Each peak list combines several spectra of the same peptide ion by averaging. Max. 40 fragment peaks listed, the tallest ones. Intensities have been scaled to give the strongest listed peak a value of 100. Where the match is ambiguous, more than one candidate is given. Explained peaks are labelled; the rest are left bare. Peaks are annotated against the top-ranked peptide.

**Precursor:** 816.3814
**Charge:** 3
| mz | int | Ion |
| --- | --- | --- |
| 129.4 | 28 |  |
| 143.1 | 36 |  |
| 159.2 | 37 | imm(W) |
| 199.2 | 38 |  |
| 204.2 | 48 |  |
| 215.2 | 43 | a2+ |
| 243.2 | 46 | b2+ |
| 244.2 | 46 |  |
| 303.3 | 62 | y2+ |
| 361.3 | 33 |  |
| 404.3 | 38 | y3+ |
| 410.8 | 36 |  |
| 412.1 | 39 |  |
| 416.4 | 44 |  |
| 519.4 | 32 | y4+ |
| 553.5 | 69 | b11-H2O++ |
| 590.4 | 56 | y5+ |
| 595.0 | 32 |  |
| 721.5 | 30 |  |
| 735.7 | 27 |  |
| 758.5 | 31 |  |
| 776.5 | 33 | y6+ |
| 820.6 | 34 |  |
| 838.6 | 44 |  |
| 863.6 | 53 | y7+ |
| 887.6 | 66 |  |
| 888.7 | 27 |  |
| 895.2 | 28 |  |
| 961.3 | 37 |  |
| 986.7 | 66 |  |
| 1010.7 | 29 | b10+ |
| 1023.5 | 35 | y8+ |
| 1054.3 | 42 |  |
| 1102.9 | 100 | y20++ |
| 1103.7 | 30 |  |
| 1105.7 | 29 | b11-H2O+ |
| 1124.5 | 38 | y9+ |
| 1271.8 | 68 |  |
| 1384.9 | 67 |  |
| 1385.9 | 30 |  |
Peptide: ELLPGWAGGELAETC[Carbamidomethyl]SWADTQR (very likely, 90%)
Calculated monoisotopic mass: 2446.1223 Da
Intensity explained: 41%
Cleavages seen: 10 of 21

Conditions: Organism(s): Zea mays. Ion dissociation was performed by HCD. Fragment m/z values are accurate only to about 0.5.